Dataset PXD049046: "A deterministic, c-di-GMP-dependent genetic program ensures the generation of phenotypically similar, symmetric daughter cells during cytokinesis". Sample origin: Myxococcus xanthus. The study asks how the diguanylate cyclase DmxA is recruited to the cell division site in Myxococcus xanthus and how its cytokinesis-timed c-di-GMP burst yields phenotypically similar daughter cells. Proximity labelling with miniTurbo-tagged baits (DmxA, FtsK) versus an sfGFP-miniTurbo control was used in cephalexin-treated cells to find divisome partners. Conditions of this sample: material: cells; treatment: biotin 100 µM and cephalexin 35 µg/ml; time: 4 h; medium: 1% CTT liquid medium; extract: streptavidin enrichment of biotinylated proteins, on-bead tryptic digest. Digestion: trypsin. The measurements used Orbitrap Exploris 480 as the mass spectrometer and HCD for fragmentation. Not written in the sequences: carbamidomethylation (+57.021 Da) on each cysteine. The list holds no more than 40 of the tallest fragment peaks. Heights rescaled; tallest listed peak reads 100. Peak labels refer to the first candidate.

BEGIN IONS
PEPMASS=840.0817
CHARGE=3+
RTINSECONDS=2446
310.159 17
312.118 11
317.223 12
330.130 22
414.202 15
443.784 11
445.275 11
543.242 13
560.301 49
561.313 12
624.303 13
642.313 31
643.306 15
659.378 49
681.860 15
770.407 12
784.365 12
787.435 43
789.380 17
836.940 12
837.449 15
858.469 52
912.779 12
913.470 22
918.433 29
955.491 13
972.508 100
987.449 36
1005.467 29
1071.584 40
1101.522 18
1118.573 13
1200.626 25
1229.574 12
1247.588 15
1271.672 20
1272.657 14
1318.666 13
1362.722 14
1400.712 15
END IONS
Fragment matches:
ion	m/z
y9	972.508
y8	858.469
y6	659.378
y5	560.301
y7	787.435
y10	1071.584
b9-H2O	987.449
b6	642.313
b8	918.433
b9	1005.467
y11	1200.626
internal-DDV	330.130
y12	1271.672
b10-NH3	1101.522
b7	789.380
y13	1400.712
b11	1247.588
internal-AEVN	414.202
b6-H2O	624.303
y9-NH3	955.491
b5	543.242
b11-H2O	1229.574
y3	317.223
y7-NH3	770.407
y4	445.275
Candidate: LAQDDVFESIEAEVNAQVDQAVK
How sure: 0.99
Modified residues: none | Formula: C108H172N28O41 | Monoisotopic mass: 2517.2235 Da | Mass error: -0.1 ppm | Explained intensity: 77% | Backbone bonds with an ion: 16 of 22 | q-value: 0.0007 | Source protein: Pyruvate dehydrogenase E1 component subunit alpha (pdhA, Q1D8Y8) | Cleavage: one end was not made by the enzyme | Order not fixed by the main ion series: L1-D5, A21-K23